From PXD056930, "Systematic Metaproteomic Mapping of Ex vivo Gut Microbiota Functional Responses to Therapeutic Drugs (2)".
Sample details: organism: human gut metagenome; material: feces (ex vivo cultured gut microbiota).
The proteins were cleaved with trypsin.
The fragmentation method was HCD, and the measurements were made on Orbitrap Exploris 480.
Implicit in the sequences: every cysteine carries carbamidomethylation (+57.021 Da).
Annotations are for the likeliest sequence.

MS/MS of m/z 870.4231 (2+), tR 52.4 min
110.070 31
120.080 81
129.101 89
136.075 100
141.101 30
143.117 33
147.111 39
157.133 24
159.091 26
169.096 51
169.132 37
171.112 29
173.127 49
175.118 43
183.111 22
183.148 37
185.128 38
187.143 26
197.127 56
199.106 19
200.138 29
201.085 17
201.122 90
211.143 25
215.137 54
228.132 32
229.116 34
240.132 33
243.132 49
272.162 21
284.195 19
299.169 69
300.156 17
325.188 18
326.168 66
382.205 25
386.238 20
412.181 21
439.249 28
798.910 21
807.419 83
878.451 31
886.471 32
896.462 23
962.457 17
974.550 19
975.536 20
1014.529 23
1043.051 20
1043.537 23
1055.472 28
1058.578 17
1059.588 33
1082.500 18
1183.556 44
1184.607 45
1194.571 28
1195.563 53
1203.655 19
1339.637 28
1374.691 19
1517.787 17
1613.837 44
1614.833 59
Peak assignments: y1 = 175.118, y8 = 1082.500, y9 = 1183.556, y11 = 1339.637, b2 = 201.122, b3 = 272.162, b2-H2O = 183.111, a2 = 173.127, Imm-Y = 136.075, Imm-W = 159.091
Match: TVAEGVTEYMAWLNR [90%]
Elemental formula: C77H118N20O24S
Backbone bonds with an ion: 6 of 14